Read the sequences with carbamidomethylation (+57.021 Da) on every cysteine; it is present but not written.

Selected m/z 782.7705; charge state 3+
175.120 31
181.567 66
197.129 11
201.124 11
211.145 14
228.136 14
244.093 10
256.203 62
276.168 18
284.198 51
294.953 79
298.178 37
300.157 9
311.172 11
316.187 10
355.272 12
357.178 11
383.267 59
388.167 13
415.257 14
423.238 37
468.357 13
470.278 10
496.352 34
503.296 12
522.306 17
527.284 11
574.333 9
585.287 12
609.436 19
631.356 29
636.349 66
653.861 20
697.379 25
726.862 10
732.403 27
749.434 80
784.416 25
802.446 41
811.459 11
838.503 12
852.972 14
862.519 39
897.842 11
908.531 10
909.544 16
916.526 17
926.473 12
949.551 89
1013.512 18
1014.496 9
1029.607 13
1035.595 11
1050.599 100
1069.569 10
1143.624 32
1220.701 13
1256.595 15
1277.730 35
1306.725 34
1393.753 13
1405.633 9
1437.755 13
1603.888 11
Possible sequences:
* K(ac)IVILGDGACGK(ac)TSLLNVFTR (prob. 0.90)
Formula: C104H176N28O31S
Mass error: +5.1 ppm
Share of listed intensity explained: 57%
Explained peaks:
m/z 175.120: y1
m/z 276.168: y2
m/z 423.238: y3
m/z 522.306: y4
m/z 636.349: y5
m/z 749.434: y6
m/z 862.519: y7
m/z 949.551: y8
m/z 1050.599: y9
m/z 1220.701: y10
m/z 1277.730: y11
m/z 1437.755: y12
m/z 284.198: b2
m/z 383.267: b3
m/z 496.352: b4
m/z 609.436: b5
m/z 838.503: b8
m/z 909.544: b9
m/z 1069.569: b10
m/z 732.403: y6-NH3
m/z 256.203: a2
m/z 355.272: a3
m/z 468.357: a4
m/z 201.124: internal SL
m/z 228.136: internal GK(ac)
m/z 244.093: internal DGA
m/z 388.167: internal CGK(ac)
m/z 415.257: internal TSLL

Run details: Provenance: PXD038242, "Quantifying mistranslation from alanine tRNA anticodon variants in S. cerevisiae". Species sampled: Saccharomyces cerevisiae. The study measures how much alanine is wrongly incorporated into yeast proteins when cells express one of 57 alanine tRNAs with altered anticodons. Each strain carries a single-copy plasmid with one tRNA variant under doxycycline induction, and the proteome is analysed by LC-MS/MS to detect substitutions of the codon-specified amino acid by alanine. The sample: material: cells; medium: medium lacking leucine and uracil. Peptides were produced with trypsin as the protease. How were the spectra acquired? On Orbitrap Eclipse, using HCD.